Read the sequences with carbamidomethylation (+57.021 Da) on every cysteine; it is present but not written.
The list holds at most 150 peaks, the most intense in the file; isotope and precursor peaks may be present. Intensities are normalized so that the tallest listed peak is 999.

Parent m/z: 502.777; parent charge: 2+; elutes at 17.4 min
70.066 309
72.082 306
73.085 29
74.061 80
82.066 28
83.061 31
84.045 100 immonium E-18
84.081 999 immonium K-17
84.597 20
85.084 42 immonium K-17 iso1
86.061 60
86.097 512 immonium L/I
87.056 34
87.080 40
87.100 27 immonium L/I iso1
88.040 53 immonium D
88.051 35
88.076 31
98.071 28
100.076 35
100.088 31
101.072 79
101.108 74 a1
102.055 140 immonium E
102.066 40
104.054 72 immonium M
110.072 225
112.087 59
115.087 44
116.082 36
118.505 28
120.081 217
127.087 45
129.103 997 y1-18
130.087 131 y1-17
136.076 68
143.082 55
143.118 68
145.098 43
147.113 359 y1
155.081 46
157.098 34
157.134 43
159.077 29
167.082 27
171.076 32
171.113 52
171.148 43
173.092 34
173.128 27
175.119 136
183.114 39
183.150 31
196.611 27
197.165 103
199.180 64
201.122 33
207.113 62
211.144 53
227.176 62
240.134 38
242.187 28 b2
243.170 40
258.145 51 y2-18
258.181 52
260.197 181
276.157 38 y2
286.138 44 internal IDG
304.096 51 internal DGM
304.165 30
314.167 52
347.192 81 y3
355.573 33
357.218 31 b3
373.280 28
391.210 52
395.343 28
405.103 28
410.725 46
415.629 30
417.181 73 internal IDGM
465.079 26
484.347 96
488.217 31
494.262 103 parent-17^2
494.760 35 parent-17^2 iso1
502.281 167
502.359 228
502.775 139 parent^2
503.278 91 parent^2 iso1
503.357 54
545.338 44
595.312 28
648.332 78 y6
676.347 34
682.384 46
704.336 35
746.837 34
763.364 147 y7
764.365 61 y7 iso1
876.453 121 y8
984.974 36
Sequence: KIDGMIAEK
Reliability: 0.99
Modified residues: none
Monoisotopic mass: 1003.5372 Da
Share of listed intensity explained: 51%
Protein: Adenylosuccinate lyase (purB, B0MBN7)
Residues: 213-221
Neutral mass: 1003.539 Da
Residues the ladder does not order: G4-I6

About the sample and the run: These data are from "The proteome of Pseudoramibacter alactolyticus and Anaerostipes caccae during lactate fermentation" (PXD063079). Organisms in this study: Anaerostipes caccae and Pseudoramibacter alactolyticus. Conditions of this sample: material: cells; time: mid-exponential phase. Proteolysis: trypsin. Fragmentation was carried out by HCD, with Q Exactive as the instrument.